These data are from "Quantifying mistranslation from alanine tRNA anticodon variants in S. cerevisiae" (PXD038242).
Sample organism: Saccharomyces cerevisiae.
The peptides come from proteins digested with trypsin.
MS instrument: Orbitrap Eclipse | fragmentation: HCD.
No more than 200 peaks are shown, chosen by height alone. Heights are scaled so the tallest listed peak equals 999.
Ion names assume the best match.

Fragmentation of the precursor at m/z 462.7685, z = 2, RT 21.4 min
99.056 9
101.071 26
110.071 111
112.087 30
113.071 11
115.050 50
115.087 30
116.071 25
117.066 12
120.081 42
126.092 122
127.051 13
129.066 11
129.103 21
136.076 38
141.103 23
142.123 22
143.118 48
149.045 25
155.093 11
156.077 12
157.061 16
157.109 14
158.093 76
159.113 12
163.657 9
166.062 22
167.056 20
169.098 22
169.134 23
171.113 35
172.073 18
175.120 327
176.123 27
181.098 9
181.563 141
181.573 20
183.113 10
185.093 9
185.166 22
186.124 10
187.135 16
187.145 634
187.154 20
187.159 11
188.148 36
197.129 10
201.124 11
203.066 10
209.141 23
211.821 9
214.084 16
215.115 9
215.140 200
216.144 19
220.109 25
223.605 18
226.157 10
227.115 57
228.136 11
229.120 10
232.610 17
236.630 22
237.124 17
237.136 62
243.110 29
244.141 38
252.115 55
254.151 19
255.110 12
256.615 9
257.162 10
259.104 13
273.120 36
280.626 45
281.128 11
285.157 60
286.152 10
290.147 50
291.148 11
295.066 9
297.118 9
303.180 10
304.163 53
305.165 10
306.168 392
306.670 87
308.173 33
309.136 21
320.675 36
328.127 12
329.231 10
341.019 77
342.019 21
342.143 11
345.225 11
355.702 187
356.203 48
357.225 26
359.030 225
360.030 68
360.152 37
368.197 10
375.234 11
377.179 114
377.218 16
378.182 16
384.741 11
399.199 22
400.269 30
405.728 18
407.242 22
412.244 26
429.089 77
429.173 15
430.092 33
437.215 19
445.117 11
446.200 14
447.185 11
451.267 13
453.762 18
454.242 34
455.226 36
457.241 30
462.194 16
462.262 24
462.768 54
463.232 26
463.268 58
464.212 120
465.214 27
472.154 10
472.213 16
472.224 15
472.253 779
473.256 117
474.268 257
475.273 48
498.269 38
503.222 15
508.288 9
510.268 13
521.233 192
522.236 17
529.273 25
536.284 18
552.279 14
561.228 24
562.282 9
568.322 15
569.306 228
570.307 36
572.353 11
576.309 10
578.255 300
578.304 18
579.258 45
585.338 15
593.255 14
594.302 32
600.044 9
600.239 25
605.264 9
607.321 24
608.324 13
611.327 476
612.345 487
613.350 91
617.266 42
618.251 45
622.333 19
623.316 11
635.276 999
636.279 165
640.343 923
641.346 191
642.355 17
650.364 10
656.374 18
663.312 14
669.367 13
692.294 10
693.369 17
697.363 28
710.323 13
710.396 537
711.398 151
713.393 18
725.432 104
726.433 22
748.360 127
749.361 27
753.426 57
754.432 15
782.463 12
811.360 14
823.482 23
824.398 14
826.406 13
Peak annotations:
mz,ion
175.120,y1 +R
304.163,y2 +E
474.268,y3 +K[+42.0106]
611.327,y4 +H
306.168,y4(2+)
710.396,y5 +V
355.702,y5(2+)
823.482,y6 +I
412.244,y6(2+)
215.140,b2 +TI
451.267,b4 +VH
157.109,y1-H2O
158.093,y1-NH3
286.152,y2-H2O
457.241,y3-NH3
594.302,y4-NH3
693.369,y5-NH3
197.129,b2-H2O
187.145,a2
453.762,p-H2O(2+)
462.768,p(2+)
407.242,VHK[+42.0106] internal
437.215,HK[+42.0106]E internal
536.284,VHK[+42.0106]E internal
110.071,imm H
112.087,imm R-NH3
126.092,imm K(ac)-NH3
143.118,imm K(ac)
176.123,y1 isotope
188.148,a2 isotope
216.144,b2 isotope
305.165,y2 isotope
306.670,y4(2+) isotope
356.203,y5(2+) isotope
463.268,p(2+) isotope
475.273,y3 isotope
711.398,y5 isotope
Sequence: TIVHK[+42.0106]ER
Match confidence: very strong
Could also be: none found
PTMs: acetylation on K5
Elemental formula: C40H69N13O12
Mass error: +3.9 ppm
Matched intensity: 33%
Source protein: Small ribosomal subunit protein eS4B (RPS4B, P0CX36)
Protein positions: 194-200
Precursor neutral mass: 923.522 Da
Termini: one end was not made by the enzyme
Residues whose order the peaks leave open: none